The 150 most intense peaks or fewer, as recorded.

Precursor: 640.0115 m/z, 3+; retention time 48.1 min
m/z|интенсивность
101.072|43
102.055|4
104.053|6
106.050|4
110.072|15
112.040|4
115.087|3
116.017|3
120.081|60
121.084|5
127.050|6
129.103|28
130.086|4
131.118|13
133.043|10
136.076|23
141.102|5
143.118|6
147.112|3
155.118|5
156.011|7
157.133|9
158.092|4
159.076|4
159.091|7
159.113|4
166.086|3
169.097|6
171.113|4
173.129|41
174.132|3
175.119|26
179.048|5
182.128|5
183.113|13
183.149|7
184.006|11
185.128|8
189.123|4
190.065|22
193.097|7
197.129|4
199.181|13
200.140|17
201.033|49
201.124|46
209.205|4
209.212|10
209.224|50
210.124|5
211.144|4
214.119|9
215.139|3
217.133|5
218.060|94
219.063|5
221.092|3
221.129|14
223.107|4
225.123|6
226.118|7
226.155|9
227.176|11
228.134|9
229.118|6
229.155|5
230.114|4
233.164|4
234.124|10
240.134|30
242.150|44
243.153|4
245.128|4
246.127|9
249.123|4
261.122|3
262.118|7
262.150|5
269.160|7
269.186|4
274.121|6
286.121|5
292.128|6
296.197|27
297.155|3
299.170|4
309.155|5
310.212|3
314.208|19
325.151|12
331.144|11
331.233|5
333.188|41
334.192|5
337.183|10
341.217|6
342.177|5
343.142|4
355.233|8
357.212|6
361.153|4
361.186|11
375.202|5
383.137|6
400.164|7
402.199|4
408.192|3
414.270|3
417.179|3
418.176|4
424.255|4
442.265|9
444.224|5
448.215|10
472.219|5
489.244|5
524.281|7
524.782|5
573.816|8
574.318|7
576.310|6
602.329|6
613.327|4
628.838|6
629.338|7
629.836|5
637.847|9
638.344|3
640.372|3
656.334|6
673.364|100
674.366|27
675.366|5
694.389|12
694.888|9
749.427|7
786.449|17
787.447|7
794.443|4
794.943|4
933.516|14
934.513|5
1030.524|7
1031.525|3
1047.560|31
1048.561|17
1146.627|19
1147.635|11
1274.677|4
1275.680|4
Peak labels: 673.364 -> y6; 218.060 -> b2; 120.081 -> imm(F); 101.072 -> imm(Q); 333.188 -> y3; 1047.560 -> y9; 674.366 -> y6 13C; 296.197 -> int(LSL-H2O); 175.119 -> y1; 190.065 -> a2; 314.208 -> int(LSL); 1146.627 -> y10; 786.449 -> y7; 1048.561 -> y9 13C; 933.516 -> y8; 694.389 -> y12²⁺; 1147.635 -> y10 13C; 331.144 -> b3; 361.186 -> int(VNF); 133.043 -> imm(C(cam)); 337.183 -> y6²⁺; 448.215 -> y4; 637.847 -> y11²⁺; 694.888 -> y12²⁺ 13C; 442.265 -> int(SLLQ); 573.816 -> y10²⁺; 355.233 -> int(LLQ); 787.447 -> y7 13C; 1030.524 -> y9-NH3; 524.281 -> y9²⁺; 400.164 -> b4-H2O; 629.338 -> y11-NH3²⁺; 574.318 -> y10²⁺ 13C; 341.217 -> int(LQV); 656.334 -> y6-NH3; 628.838 -> y11-H2O²⁺; 576.310 -> y5; 934.513 -> y8 13C; 629.836 -> y11-NH3²⁺ 13C; 121.084 -> imm(F) 13C; 334.192 -> y3 13C; 675.366 -> y6 13C2; 375.202 -> int(NFI); 219.063 -> b2 13C; 342.177 -> int(QVN); 262.150 -> y2; 489.244 -> int(QVNF); 524.782 -> y9²⁺ 13C; 245.128 -> y2-NH3; 158.092 -> y1-NH3; 1275.680 -> y11 13C; 402.199 -> int(KDAS); 418.176 -> b4; 794.943 -> y14²⁺ 13C; 794.443 -> y14²⁺; 343.142 -> int(C(cam)LS-H2O); 361.153 -> int(C(cam)LS); 1274.677 -> y11; 638.344 -> y11²⁺ 13C; 1031.525 -> y9-NH3 13C
Interpretation: GC(cam)LSLLQVNFIPKDASR (confident, 99%)
Mods: carbamidomethylation on C2
Formula: C84H140N24O25S
Calculated mass: 1917.0142 Da
Error: -0.8 ppm
Matched intensity: 51%
Cleavages seen: 15 of 16
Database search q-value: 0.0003
Measured neutral mass: 1917.013 Da
Residues the ladder does not order: G1-C2

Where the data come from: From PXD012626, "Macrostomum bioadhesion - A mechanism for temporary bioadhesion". Material from Macrostomum lignano was analysed. The sample: strain: DV1. Digested with trypsin. Acquisition: HCD on Q Exactive.